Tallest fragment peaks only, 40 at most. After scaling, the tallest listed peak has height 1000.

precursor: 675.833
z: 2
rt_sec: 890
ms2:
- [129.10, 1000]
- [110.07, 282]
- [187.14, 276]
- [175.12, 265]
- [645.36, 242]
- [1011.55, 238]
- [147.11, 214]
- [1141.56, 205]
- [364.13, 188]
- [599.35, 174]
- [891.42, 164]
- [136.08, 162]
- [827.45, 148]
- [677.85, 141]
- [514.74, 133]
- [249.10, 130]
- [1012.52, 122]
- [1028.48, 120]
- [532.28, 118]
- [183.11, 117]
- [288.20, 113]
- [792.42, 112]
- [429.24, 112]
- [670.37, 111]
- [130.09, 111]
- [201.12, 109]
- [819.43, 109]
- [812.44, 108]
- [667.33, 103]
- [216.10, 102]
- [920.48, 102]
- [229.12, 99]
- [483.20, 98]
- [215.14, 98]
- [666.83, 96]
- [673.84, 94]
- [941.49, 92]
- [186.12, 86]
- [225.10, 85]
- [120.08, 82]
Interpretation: QNTSGASSISSGVR
ID confidence: low
Peak identities: {"y1": 175.12, "y8": 792.42, "y10": 920.48, "b2-H2O": 225.10, "precursor-H2O++": 666.83, "precursor-NH3++": 667.33}

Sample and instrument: enzyme=trypsin. Peptides were fragmented with HCD.